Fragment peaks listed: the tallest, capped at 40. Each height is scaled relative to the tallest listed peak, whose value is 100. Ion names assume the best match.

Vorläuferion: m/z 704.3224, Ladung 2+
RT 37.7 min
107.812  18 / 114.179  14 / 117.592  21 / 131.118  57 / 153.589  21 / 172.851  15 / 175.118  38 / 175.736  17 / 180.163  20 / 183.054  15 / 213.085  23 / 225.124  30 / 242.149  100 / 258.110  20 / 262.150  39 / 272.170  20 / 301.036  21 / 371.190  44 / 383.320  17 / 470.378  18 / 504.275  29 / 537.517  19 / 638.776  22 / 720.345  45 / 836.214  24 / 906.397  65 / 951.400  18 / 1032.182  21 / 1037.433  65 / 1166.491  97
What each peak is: 175.12 is y1 | 262.15 is y2 | 504.28 is y4 | 720.35 is y6 | 1166.49 is y10 | 242.15 is b2 | 371.19 is b3 | 638.78 is y11-H2O(2+) | 225.12 is b2-NH3
Plausible peptides:
1) IQEMGESEIESR, firm, 99%
Mods: none
Theoretical neutral mass: 1406.6348 Da
Precursor mass error: -3.2 ppm
Explained intensity: 46%
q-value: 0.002
From protein: Transcriptional repressor NrdR (nrdR, A0A0K2G6T1)
Residues: 95-106
Order not shown by the fragments: I1-Q2, M4-E6, S7-E8, I9-E10

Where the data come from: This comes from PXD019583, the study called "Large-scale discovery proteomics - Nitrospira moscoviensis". The sample comes from Nitrospira moscoviensis. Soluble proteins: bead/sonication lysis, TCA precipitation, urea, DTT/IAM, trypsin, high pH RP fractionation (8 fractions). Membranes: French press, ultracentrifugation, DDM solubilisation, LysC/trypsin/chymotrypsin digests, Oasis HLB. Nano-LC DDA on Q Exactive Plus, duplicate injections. Conditions of this sample: run type: fraction series; strain: M-1; genome: NZ_CP011801.1; material: cells; medium: NOB mineral salts medium with nitrite; setting: membrane bioreactor, steady state; extract: soluble protein fraction, high pH reversed-phase fractionated; fraction: high pH fraction 1. Digested with trypsin.